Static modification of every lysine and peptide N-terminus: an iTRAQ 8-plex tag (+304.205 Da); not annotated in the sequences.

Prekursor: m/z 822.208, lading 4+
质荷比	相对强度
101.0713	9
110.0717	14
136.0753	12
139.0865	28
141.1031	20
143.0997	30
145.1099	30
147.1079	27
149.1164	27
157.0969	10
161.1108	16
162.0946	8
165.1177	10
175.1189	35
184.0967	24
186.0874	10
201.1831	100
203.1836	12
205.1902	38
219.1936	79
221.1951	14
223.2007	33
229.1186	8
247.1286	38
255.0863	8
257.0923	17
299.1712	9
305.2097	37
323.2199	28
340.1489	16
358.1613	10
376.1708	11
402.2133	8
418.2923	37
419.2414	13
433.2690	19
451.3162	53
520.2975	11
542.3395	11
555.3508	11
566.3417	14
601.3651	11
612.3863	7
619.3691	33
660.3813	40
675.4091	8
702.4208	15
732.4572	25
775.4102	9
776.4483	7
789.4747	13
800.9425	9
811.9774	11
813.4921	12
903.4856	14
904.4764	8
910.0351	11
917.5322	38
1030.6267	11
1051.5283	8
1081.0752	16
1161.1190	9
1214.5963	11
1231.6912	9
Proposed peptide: QSVLGQLSNIQNVDMDQLKDK
P(correct): 99%
Molecular formula: C120[13C]21H241N38[15N]3O45S
Explained intensity: 21%
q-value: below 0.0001
Protein match: Complexin 3b (A0A3Q1F6R4)
Position in protein: 118-138
Species: Acanthochromis polyacanthus
Order not fixed by the main ion series: L7-N9, I10-V13, D14-K19
Peaks accounted for: 101.0713 immonium Q; 305.2097 tag ion; 433.2690 b(1); 451.3162 y(1); 520.2975 b(2); 566.3417 y(2); 619.3691 b(3); 732.4572 b(4); 789.4747 b(5); 800.9425 y(8)++; 917.5322 b(6); 1231.6912 b(9)

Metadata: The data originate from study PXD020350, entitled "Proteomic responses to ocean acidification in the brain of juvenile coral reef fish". Sample source (organism): Acanthochromis polyacanthus. Recorded for this sample: material: whole brain; time: juvenile, 5 weeks old; extract: protein, tryptic peptides, SCX fractionated; mixed channels: control and elevated CO2 (short-term, long-term, inter-generational) for sensitive and tolerant parental phenotypes. The enzyme used for digestion was trypsin. The mass spectrometer was Q Exactive HF.